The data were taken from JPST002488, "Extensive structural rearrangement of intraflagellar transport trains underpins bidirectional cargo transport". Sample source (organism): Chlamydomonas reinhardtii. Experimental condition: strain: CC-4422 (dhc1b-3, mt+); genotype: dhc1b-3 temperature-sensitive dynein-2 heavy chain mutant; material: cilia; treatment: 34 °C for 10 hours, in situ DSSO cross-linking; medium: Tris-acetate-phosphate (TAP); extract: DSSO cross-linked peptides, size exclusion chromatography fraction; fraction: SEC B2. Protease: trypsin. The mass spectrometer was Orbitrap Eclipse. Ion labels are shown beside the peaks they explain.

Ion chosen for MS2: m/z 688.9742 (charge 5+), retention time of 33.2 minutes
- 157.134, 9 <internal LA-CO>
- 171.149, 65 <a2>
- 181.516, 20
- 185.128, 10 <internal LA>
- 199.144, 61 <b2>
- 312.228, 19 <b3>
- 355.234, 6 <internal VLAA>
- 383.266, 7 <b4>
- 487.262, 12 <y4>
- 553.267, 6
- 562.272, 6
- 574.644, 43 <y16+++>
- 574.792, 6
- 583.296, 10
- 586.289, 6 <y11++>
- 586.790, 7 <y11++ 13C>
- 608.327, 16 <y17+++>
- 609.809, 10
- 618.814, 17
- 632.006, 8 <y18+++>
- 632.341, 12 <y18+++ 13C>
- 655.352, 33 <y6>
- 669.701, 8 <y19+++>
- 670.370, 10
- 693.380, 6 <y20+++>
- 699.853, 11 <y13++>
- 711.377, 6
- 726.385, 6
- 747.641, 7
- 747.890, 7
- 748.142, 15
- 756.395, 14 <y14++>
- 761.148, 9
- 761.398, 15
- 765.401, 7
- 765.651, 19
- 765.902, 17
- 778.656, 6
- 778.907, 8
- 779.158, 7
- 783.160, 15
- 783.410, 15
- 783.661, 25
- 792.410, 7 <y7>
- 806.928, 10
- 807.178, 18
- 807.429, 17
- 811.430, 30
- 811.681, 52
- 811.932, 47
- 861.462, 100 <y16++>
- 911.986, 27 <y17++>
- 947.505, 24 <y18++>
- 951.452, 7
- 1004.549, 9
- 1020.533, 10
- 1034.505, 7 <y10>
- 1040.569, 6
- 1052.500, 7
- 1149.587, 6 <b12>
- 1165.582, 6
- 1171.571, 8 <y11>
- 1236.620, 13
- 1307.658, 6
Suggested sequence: VVLAASGVDHAELTALATPLLNLHGNAHPAPQSR 99%
Elemental formula: C151H246N46O46
Calculated monoisotopic mass: 3439.8324 Da
Intensity explained: 51%
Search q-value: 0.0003
From protein: Uncharacterized protein (CHLRE_12g509750v5, A8IKI9)
Position in protein: 255-288
Organism: Chlamydomonas reinhardtii